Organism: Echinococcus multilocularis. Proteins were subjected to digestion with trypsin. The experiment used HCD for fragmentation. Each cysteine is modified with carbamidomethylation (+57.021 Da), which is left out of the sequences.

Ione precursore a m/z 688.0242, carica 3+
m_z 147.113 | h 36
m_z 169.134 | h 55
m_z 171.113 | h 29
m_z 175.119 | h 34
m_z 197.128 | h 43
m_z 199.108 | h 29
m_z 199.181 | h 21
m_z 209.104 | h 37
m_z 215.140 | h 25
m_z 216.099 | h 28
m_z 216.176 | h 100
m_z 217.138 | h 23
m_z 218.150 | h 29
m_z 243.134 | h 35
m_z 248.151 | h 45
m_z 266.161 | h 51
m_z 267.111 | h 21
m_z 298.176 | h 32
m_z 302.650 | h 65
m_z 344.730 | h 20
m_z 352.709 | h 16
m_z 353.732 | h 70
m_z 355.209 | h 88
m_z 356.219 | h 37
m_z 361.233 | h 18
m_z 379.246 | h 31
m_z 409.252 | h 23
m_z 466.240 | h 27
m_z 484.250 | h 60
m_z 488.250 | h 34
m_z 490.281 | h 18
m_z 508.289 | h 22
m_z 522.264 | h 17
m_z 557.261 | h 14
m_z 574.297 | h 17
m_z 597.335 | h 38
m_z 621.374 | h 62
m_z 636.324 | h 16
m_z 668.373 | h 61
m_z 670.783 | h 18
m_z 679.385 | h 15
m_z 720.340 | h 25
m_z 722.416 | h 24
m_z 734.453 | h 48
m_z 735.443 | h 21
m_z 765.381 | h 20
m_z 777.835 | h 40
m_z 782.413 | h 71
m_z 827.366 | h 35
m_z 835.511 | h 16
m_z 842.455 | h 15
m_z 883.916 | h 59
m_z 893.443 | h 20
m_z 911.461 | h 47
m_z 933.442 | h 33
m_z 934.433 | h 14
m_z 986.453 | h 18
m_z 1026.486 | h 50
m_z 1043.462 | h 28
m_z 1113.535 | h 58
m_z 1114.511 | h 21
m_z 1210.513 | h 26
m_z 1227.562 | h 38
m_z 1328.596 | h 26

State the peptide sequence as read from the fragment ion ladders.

The 3+ precursor at m/z 688.0242 corresponds to a neutral mass of 2061.051 Da.

The y ions, taken from the C-terminus, build up from water plus a proton (19.018):
y1 147.113: +128.095 = K
y2 218.150: +71.037 = A
y3 355.209: +137.059 = H
y4 484.250: +129.041 = E
y5 597.335: +113.085 = L/I
y6 668.373: +71.038 = A
y7 782.413: +114.040 = N
y8 911.461: +129.048 = E
y9 1026.486: +115.025 = D
y11 1227.562: +201.076 = possibly N + S
y12 1328.596: +101.034 = T
The last y ion falls 733.46 short of MH+, which corresponds to a gap, left open

Stepping through the b ions from the N-terminus, beginning from a proton (1.007):
b2 266.161: +265.154 = possibly H + K
b3 379.246: +113.085 = L/I
b4 508.289: +129.043 = E
b5 621.374: +113.085 = L/I
b6 734.453: +113.079 = L/I
b7 835.511: +101.058 = T

Combined: (265.154 Da)LELLT(201.076 Da)DENALEHAK. These steps give only the mass of each gap. L stands for leucine or isoleucine, which have the same mass.

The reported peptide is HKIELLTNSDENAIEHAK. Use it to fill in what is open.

265.154 Da is HK, whose residues add up to 265.154.
201.076 Da is NS, whose residues add up to 201.075.
The peptide's calculated mass is 2061.049 Da.

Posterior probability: 0.99
Peak labels: y1 = 147.113; y2 = 218.150; y3 = 355.209; y4 = 484.250; y5 = 597.335; y6 = 668.373; y7 = 782.413; y8 = 911.461; y9 = 1026.486; y10++ = 557.261; y11 = 1227.562; y12 = 1328.596; b2 = 266.161; b3 = 379.246; b4 = 508.289; b5 = 621.374; b6 = 734.453; b7 = 835.511; y4-H2O = 466.240; y7-NH3 = 765.381; y8-H2O = 893.443; b2-H2O = 248.151; b3-H2O = 361.233; b4-H2O = 490.281; b7-H2O++ = 409.252; LT-H2O internal = 197.128; HA internal = 209.104; LT internal = 215.140; TN internal = 216.099; IE internal = 243.134; EH internal = 267.111; IEL internal = 356.219